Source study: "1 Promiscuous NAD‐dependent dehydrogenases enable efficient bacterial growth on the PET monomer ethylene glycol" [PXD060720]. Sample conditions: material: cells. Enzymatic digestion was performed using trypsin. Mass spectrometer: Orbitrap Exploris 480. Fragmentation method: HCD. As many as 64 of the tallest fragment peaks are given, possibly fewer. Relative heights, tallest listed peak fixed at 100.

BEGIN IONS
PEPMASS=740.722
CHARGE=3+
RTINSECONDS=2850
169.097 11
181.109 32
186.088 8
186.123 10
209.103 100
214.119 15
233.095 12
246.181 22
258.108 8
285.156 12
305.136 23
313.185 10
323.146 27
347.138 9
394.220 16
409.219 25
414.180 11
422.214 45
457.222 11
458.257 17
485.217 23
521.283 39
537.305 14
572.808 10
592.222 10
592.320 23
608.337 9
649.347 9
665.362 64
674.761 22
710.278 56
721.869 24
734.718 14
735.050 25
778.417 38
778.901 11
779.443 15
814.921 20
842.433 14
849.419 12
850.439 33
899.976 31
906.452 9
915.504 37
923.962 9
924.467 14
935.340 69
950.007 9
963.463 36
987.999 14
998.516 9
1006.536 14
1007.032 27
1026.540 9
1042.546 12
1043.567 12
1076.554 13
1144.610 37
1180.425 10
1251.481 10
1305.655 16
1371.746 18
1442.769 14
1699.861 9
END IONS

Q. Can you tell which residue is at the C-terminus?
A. K (lysine).

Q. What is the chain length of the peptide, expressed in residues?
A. 22 residues in total.

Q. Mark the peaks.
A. y2 at 246.181 | y4 at 537.305 | y5 at 608.337 | y6 at 665.362 | y8 at 915.504 | y8²⁺ at 458.257 | y9 at 1043.567 | y10 at 1144.610 | y10²⁺ at 572.808 | y13 at 1371.746 | y14 at 1442.769 | y16²⁺ at 814.921 | y17 at 1699.861 | y17²⁺ at 850.439 | y18²⁺ at 899.976 | y20²⁺ at 1006.536 | b2 at 209.103 | b3 at 323.146 | b4 at 422.214 | b5 at 521.283 | b6 at 592.320 | b7 at 649.347 | b9 at 849.419 | b10 at 906.452 | b11 at 963.463 | b12 at 1076.554 | b14 at 1305.655 | b15²⁺ at 721.869 | b18²⁺ at 842.433 | b19²⁺ at 923.962 | b20²⁺ at 987.999 | y9-NH3 at 1026.540 | b3-H2O at 305.136 | a2 at 181.109 | a4 at 394.220 | prec-H2O³⁺ at 734.718 | prec-NH3³⁺ at 735.050 | int AN at 186.088 | int NV-CO at 186.123 | int NV at 214.119 | int AGE at 258.108 | int ANV at 285.156 | int NVV at 313.185 | b19²⁺+i at 924.467 | y20²⁺+i at 1007.032

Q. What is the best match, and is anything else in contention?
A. HANVVAGEAGGITQHIGAYQVK (very strong, 99%)

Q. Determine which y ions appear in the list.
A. y2, y4, y5, y6, y8, y9, y10, y13, y14, y16, y17, y18 and y20.